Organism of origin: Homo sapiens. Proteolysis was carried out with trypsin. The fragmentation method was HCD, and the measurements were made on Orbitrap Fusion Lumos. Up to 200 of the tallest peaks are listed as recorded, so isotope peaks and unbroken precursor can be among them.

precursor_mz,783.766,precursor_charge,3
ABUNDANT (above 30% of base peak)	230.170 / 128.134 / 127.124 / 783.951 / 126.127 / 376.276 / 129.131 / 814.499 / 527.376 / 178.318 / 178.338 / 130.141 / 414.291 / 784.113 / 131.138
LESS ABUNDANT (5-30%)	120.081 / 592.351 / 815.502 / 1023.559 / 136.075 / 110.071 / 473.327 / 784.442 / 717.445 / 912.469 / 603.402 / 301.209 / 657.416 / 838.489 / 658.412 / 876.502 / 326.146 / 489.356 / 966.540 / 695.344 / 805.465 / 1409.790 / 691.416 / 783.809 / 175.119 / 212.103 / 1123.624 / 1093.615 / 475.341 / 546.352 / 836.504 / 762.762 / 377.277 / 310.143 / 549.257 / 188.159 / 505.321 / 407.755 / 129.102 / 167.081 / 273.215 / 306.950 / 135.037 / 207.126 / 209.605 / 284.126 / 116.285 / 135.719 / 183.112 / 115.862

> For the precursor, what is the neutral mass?
2348.276 Da [(m/z − 1.00728) × 3].

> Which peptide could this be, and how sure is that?
STK(tmt)TGTAYTFFTPNNIK(tmt)
Match confidence: 0.99

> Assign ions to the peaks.
120.081: immonium F | 126.127: reporter ion | 127.124: reporter ion | 128.134: reporter ion | 129.131: reporter ion | 130.141: reporter ion | 131.138: reporter ion | 136.075: immonium Y | 230.170: tag ion | 326.146: internal PNN | 376.276: y1 | 377.277: y1+i | 407.755: y5^2 | 489.356: y2 | 546.352: b3 | 603.402: y3 | 717.445: y4 | 805.465: b6 | 814.499: y5 | 815.502: y5+i | 876.502: b7

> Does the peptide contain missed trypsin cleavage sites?
Number missed: 1, directly after K3.